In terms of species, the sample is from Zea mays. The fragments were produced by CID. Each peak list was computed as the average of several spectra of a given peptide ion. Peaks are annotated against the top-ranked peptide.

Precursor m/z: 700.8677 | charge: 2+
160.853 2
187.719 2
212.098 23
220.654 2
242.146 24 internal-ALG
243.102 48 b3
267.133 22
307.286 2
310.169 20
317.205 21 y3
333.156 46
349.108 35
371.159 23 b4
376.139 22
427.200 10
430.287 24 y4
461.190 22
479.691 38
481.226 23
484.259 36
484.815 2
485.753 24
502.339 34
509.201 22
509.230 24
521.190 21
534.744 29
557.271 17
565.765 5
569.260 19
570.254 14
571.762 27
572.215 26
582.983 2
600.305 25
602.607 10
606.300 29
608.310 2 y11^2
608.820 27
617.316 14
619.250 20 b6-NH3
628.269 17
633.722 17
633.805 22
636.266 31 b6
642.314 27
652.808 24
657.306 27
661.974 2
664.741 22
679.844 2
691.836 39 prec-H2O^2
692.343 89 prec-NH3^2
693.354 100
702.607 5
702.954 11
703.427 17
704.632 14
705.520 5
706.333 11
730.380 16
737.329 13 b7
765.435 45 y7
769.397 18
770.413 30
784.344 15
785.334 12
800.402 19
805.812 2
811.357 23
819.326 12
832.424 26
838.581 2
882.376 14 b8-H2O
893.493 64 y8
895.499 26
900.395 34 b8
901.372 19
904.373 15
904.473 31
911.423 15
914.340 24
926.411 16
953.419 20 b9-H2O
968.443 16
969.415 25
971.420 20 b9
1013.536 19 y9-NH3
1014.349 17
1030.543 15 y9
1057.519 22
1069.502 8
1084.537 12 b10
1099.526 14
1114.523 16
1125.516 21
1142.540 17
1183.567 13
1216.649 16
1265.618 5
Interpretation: GQGQHQTYALGIK
Confidence: almost certain, 99%
Lower-ranked matches: none close
Modifications: none; Theoretical neutral mass: 1399.7208 Da; Share of listed intensity explained: 28%